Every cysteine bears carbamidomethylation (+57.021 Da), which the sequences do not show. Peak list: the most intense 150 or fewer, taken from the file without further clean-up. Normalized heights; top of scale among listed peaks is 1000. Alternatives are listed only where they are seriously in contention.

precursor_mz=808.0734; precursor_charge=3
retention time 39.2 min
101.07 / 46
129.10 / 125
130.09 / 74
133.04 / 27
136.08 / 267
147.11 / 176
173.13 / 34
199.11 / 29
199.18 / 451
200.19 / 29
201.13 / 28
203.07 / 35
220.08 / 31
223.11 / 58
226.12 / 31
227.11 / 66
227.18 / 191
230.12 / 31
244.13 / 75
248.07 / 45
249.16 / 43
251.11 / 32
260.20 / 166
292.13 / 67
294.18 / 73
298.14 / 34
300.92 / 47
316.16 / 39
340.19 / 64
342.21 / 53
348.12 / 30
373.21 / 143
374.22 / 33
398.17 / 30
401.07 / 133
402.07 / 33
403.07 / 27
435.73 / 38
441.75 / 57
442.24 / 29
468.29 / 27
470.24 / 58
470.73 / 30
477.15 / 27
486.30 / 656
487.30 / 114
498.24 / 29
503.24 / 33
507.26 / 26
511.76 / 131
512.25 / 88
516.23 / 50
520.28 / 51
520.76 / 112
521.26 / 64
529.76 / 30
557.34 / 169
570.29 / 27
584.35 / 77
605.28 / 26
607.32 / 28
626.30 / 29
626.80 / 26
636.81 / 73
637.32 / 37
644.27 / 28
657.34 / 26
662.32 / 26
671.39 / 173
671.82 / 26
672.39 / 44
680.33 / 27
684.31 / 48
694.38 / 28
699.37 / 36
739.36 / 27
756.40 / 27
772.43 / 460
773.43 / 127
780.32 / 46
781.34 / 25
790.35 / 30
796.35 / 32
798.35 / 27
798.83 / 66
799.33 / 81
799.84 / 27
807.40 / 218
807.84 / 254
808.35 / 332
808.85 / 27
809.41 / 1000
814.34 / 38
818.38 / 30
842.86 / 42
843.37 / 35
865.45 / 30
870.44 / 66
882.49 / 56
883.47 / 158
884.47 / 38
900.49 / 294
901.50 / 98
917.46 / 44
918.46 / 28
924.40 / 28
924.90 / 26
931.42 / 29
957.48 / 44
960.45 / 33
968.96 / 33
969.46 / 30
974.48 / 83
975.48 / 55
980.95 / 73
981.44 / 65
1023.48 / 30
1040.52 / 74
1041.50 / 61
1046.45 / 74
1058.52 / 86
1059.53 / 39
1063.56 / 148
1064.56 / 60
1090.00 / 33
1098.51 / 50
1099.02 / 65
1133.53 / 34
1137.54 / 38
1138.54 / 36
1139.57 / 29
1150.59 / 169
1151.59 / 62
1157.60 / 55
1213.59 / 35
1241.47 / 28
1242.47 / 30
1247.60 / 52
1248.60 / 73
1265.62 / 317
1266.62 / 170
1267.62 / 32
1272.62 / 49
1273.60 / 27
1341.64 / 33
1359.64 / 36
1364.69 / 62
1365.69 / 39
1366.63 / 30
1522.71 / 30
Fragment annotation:
147.11,y1
260.20,y2
486.30,y4
557.34,y5
671.39,y6
772.43,y7
900.49,y8
1063.56,y9
1150.59,y10
1265.62,y11
1364.69,y12
1098.51,y20++
227.18,b2
342.21,b3
584.35,b5
699.37,b6
756.40,b7
870.44,b8
435.73,b8++
957.48,b9
1058.52,b10
529.76,b10++
1157.60,b11
1272.62,b12
636.81,b12++
680.33,b13++
1522.71,b14
968.96,b18++
129.10,y1-H2O
130.09,y1-NH3
468.29,y4-H2O
882.49,y8-H2O
883.47,y8-NH3
441.75,y8-H2O++
1247.60,y11-H2O
1248.60,y11-NH3
470.24,b9-H2O++
1040.52,b10-H2O
1041.50,b10-NH3
520.76,b10-H2O++
570.29,b11-H2O++
1341.64,b13-H2O
671.82,b13-NH3++
960.45,b18-NH3++
199.18,a2
173.13,TV-CO internal
199.11,PE-CO internal
201.13,TV internal
203.07,DS internal
223.11,SY-CO internal
227.11,PE internal
230.12,QT internal
244.13,DK internal
251.11,SY internal
292.13,YQ internal
298.14,APE internal
316.16,TVD internal
340.19,PEL internal
101.07,imm. Q
136.08,imm. Y
200.19,a2 iso1
442.24,y8-H2O++ iso1
470.73,b9-H2O++ iso1
487.30,y4 iso1
521.26,b10-H2O++ iso1
637.32,b12++ iso1
672.39,y6 iso1
773.43,y7 iso1
884.47,y8-NH3 iso1
901.50,y8 iso1
969.46,b18++ iso1
1059.53,b10 iso1
1064.56,y9 iso1
1099.02,y20++ iso1
1151.59,y10 iso1
1266.62,y11 iso1
1267.62,y11 iso2
1365.69,y12 iso1
Top candidate: LIDKNN(deam)GNSTVDSYQTNAPELK, 0.95
Modifications: deamidation on N6 | Formula: C102H164N28O40 | Calculated mass: 2421.1660 Da | Precursor error: +13.4 ppm | Intensity explained: 61% | Backbone bonds with an ion: 18 of 21 | Measured neutral mass: 2421.198 Da

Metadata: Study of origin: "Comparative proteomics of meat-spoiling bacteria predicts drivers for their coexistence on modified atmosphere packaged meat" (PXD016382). The sample: material: bacterial cells; medium: meat simulation medium; time: exponential growth phase. The protease here was trypsin. Fragmentation was carried out by HCD, with Q Exactive HF-X as the instrument.